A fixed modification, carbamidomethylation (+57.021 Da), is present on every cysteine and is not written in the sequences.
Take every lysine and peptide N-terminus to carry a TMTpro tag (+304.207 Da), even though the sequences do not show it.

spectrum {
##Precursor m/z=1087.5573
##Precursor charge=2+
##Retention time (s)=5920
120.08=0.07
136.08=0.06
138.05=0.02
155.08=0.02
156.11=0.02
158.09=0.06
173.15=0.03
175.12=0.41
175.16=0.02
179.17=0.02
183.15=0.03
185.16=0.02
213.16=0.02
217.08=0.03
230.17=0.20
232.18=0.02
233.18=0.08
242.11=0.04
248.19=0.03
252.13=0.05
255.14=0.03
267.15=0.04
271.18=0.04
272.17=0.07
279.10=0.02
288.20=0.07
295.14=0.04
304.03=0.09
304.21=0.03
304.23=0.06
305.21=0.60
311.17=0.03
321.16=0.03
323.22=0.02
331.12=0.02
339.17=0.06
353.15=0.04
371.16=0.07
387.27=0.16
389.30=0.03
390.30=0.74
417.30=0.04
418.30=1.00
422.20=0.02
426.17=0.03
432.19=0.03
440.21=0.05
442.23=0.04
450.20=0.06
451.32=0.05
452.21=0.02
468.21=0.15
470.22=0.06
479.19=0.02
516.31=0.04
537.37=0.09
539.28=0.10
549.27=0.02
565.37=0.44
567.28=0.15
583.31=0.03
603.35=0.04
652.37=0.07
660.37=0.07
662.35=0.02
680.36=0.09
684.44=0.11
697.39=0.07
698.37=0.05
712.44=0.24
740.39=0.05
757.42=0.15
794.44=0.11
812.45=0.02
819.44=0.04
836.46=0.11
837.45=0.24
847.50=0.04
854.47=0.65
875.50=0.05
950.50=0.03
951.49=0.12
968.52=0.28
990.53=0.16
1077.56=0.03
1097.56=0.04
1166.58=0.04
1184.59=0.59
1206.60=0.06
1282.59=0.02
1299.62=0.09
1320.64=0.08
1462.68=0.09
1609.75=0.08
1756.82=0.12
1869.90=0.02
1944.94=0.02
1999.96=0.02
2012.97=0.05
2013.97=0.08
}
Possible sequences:
1. IFFYDSENPPGSEVLR (confidence 99%)
PTMs: only the fixed ones; Chemical formula: C94[13C]7H149N21[15N]2O30; Monoisotopic mass: 2173.1016 Da; Explained intensity: 80%; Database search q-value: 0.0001; From protein: Serum paraoxonase/arylesterase 1 (Pon1, P55159); Measured neutral mass: 2173.100 Da; Order not shown by the fragments: none
Peaks accounted for: 120.08 -> F immonium; 136.08 -> Y immonium; 155.08 -> int(PG); 158.09 -> y1-NH3; 175.12 -> y1; 185.16 -> int(VL-CO); 213.16 -> int(VL); 217.08 -> int(SE); 242.11 -> int(PGS); 252.13 -> int(PPG); 267.15 -> int(FF-CO); 271.18 -> y2-NH3; 279.10 -> int(YD); 288.20 -> y2; 295.14 -> int(FF); 305.21 -> whole tag; 331.12 -> int(SEN); 339.17 -> int(PPGS); 371.16 -> int(PGSE); 387.27 -> y3; 390.30 -> a1; 418.30 -> b1; 426.17 -> int(FYD); 468.21 -> int(PPGSE); 470.22 -> int(PGSEV); 516.31 -> y4; 537.37 -> a2; 565.37 -> b2; 567.28 -> int(PPGSEV); 583.31 -> int(PGSEVL); 603.35 -> y5; 660.37 -> y6; 684.44 -> a3; 712.44 -> b3; 740.39 -> y7-NH3; 757.42 -> y7; 836.46 -> y8-H2O; 837.45 -> y8-NH3; 847.50 -> a4; 854.47 -> y8; 875.50 -> b4; 950.50 -> y9-H2O; 951.49 -> y9-NH3; 968.52 -> y9; 990.53 -> b5; 1077.56 -> b6; 1097.56 -> y10; 1166.58 -> y11-H2O; 1184.59 -> y11; 1206.60 -> b7; 1282.59 -> y12-NH3; 1299.62 -> y12; 1320.64 -> b8; 1462.68 -> y13; 1609.75 -> y14; 1756.82 -> y15; 1869.90 -> b14-NH3

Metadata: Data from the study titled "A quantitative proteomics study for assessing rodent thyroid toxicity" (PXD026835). The sample material stems from Rattus norvegicus. Experimental condition: strain: Wistar (RjHan:WI), male; material: liver; fraction: 2. The protein sample was treated with trypsin for digestion. Acquisition details: instrument Q Exactive HF, fragmentation HCD.